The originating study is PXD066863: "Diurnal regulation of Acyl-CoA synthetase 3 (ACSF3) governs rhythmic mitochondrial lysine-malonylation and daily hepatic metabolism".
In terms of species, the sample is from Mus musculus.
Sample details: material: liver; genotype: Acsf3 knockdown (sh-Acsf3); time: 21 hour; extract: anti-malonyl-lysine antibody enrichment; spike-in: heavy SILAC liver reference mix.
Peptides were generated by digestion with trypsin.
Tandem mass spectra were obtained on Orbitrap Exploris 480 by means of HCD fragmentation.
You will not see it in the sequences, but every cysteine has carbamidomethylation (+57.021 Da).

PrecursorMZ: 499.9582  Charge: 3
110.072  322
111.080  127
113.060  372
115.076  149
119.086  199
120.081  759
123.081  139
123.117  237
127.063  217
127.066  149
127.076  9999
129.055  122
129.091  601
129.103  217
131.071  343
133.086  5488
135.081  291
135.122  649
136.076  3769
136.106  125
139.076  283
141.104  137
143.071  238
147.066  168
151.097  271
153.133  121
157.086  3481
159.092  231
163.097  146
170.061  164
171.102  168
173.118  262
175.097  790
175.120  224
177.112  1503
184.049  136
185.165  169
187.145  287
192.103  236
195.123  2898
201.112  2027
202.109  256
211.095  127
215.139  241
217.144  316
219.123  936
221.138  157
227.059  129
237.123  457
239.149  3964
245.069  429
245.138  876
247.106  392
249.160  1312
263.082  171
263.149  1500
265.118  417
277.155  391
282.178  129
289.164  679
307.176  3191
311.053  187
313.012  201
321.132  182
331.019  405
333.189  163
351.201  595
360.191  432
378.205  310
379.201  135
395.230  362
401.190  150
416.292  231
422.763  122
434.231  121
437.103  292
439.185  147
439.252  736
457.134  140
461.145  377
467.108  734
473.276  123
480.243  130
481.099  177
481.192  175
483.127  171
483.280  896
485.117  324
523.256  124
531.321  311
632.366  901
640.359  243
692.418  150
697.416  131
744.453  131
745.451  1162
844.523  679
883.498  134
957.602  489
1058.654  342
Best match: YLYTLVITDK[+6.0201]EK[+6.0201], probability 0.99
Modifications: a heavy SILAC label on K10 and a heavy SILAC label on K12; Theoretical neutral mass: 1496.8529 Da; Mass error: -0.1 ppm; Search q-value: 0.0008; Stretches of unproven order: Y1-L2
Identified fragments: {"y1": 153.133, "y2": 282.178, "y3": 416.292, "y4": 531.321, "y5": 632.366, "y6": 745.451, "y7": 844.523, "y7^2": 422.763, "y8": 957.602, "y9": 1058.654, "b2": 277.155, "y1-H2O": 135.122, "y1-NH3": 136.106, "b4-H2O": 523.256, "a2": 249.160, "immonium Y": 136.076}